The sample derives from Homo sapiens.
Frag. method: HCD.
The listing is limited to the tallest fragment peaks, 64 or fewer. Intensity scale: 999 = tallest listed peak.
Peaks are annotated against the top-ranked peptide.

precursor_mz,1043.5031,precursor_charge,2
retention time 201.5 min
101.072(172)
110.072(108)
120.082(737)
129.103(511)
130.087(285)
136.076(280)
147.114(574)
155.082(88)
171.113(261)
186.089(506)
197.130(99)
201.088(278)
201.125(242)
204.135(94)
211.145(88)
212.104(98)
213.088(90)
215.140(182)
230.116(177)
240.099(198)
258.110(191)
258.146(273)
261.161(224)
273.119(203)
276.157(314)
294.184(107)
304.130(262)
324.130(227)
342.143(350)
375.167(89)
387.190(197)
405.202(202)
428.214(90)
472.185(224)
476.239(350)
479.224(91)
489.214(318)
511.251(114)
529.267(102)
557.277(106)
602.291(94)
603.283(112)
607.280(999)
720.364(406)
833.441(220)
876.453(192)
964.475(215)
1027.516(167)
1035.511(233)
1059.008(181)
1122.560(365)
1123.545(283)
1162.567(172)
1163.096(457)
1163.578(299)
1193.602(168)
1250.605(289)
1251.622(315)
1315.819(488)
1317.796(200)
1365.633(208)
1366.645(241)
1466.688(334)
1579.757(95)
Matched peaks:
- 147.114: y1
- 276.157: y2
- 405.202: y3
- 476.239: y4
- 607.280: y5
- 720.364: y6
- 833.441: y7
- 964.475: y8
- 1035.511: y9
- 1122.560: y10
- 1193.602: y11
- 1250.605: y12
- 1365.633: y13
- 1466.688: y14
- 1579.757: y15
- 186.089: b2
- 273.119: b3
- 1366.645: b14
- 129.103: y1-H2O
- 130.087: y1-NH3
- 258.146: y2-H2O
- 387.190: y3-H2O
- 342.143: b4-H2O
- 489.214: b5-H2O
- 602.291: b6-H2O
- 603.283: b6-NH3
- 197.130: int. LT-H2O
- 201.088: int. AE
- 212.104: int. ASA-H2O
- 215.140: int. LT
- 230.116: int. ASA
- 261.161: int. FL
- 120.082: immonium F
Candidates:
* ANSSFLTDGASAMLIMAEEK (confidence 0.99)
Modifications: none
Theoretical neutral mass: 2084.9758 Da
Bonds covered: 17 of 19
From protein: Trifunctional enzyme subunit beta, mitochondrial (HADHB, P55084)
Residues: 306-325
Species: Homo sapiens
Order not fixed by the main ion series: A1-N2, S4-F5